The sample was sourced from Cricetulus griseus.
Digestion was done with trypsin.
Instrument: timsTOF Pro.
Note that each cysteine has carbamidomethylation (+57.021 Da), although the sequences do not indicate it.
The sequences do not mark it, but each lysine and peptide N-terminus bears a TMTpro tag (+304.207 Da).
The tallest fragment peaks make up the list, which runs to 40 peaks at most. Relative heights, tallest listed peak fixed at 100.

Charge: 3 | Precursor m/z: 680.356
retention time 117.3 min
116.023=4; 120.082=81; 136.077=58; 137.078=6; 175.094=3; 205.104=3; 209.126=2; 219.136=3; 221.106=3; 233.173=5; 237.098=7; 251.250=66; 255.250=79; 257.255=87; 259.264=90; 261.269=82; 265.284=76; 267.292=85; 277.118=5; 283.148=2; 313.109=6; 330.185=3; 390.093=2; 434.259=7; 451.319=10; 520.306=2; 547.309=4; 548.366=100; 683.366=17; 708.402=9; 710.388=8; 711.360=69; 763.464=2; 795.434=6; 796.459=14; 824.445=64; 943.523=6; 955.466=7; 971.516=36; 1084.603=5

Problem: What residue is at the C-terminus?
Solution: Lysine (K).

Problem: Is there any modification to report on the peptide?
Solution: No.

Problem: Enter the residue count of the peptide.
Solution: Number of residues: 11.

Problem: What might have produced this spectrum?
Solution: ENYLFICSCPK 0.99

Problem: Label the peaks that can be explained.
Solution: 120.082 -> immonium F, 136.077 -> immonium Y, 434.259 -> b1, 451.319 -> y1, 520.306 -> a2, 548.366 -> y2, 683.366 -> a3, 708.402 -> y3, 711.360 -> b3, 795.434 -> y4, 824.445 -> b4, 943.523 -> a5, 955.466 -> y5, 971.516 -> b5, 1084.603 -> b6

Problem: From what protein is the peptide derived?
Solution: Protein-lysine N-trimethyltransferase SMYD5 (H671_8g19531, G3HYB5), residues 586 to 596 (not unique: other genes encoding it, 1).